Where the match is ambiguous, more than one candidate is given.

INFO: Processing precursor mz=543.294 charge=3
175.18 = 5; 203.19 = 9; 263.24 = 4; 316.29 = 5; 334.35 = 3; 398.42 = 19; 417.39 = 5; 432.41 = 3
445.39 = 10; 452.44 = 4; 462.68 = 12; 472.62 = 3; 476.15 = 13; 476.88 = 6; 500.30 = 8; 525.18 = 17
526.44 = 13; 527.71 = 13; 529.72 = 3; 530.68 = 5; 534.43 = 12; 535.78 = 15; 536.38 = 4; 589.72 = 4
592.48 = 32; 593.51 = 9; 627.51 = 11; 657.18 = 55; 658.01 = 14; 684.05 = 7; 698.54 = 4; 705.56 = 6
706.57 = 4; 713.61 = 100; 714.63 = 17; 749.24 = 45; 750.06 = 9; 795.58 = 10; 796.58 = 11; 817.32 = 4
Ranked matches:
1. MALELFKPFVYNR | 99%
Mods: none
Order not shown by the fragments: F9-V10, Y11-R13
Fragment annotation:
y3 452.44
y5 698.54
y6 795.58
y6²⁺ 398.42
y7²⁺ 462.68
y8²⁺ 535.78
y9²⁺ 592.48
y10²⁺ 657.18
y11²⁺ 713.61
y11³⁺ 476.15
y12²⁺ 749.24
b2 203.19
b3 316.29
b4 445.39
b6 705.56
y4-NH3 534.43

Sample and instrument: Organisms in this study: Bathymodiolus thermophilus and Bathymodiolus azoricus. Conditions of this sample: material: gill tissue. The digesting enzyme was trypsin. MS2 resolution: low (0.5 m/z tolerance).